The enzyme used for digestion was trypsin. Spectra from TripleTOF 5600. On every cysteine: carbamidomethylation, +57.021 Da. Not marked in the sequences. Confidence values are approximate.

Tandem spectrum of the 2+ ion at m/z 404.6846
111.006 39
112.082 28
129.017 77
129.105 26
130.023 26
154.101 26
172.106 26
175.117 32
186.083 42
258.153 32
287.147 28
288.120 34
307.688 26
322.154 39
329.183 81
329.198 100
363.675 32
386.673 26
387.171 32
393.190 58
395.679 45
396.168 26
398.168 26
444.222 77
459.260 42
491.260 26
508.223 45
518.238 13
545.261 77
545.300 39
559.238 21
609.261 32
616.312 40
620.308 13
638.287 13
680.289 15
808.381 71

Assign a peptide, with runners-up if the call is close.
1. QATDAM[Oxidation]R (0.99)

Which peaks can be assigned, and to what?
y4-64: 444.22
y5-64: 545.26
y3: 393.19
p-18^2: 395.68
y4: 508.22
y2: 322.15
int. ATD: 288.12
y1: 175.12
y2-64: 258.15
y5: 609.26
a2: 172.11
p-17^2: 396.17
b4-18: 398.17
y6: 680.29

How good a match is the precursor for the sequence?
From the calculated m/z, 404.6845, an error of +0.2 ppm follows.

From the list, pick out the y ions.
y1, y2, y3, y4, y5 and y6.